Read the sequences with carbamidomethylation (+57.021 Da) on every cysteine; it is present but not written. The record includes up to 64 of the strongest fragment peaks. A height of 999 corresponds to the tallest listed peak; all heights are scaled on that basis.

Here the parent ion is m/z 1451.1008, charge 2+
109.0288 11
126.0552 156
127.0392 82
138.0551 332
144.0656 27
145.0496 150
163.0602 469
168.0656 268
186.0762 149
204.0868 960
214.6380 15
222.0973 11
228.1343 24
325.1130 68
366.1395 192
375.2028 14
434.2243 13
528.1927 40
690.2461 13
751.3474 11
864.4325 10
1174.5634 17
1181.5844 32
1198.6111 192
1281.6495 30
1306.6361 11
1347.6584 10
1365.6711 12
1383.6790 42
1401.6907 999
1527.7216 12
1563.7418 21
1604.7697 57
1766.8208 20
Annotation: 1401.6907 -> Y1, 204.0868 -> oxonium HexNAc, 138.0551 -> oxonium HexNAc fragment, 168.0656 -> oxonium HexNAc-2H2O, 1198.6111 -> Y0, 366.1395 -> oxonium HexHexNAc, 186.0762 -> oxonium HexNAc-H2O, 1604.7697 -> Y2, 528.1927 -> oxonium Hex2HexNAc, 144.0656 -> oxonium HexNAc fragment, 228.1343 -> b2, 1766.8208 -> Y3, 375.2028 -> b3, 434.2243 -> y4
Candidates: {"INFYLN[Glycan:HexNAc2Hex8]GTEK": 0.90}
Chemical formula: C119H189N15O67
Mass error: +0.9 ppm
Matched intensity: 74%
Bonds covered: 3 of 9
Order not fixed by the main ion series: I1-N2, Y4-N6, G7-K10

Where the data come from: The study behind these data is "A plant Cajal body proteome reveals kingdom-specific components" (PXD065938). Derived from Nicotiana benthamiana. Conditions of this sample: material: leaf; extract: streptavidin-enriched biotinylated proteins; treatment: biotin labelling; method: Q Exactive HF, top7; pooled peak list. Proteins were proteolysed with trypsin. Processing: isotope clusters collapsed and converted to charge 1; other peaks left as measured.